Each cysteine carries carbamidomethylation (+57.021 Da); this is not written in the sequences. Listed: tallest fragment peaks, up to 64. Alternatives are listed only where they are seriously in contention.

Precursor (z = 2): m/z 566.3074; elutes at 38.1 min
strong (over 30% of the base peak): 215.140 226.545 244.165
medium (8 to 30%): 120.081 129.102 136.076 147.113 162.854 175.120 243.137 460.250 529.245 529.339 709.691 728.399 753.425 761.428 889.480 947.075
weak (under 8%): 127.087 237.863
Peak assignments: {"147.113": "y(1)", "244.165": "y(2)", "529.339": "y(5)", "761.428": "y(7)", "889.480": "y(8)", "243.137": "b(2)", "129.102": "y(1)-18", "215.140": "a(2)"}
Proposed sequence: LEQTMVSVPK
Estimated confidence: 99%
PTMs: none | Chemical formula: C49H86N12O16S | Calculated monoisotopic mass: 1130.6005 Da | Mass error: -0.3 ppm | Share of listed intensity explained: 40% | Cleavages seen: 5 of 9 | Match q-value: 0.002 | Precursor neutral mass: 1130.600 Da | Order taken from the database: L1-E2, T4-M5, V6-V8

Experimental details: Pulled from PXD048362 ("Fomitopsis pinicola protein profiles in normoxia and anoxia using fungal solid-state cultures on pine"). Sample: Fomitopsis pinicola. Digestion of the proteins employed trypsin. For these measurements the instrument was Orbitrap Exploris 480.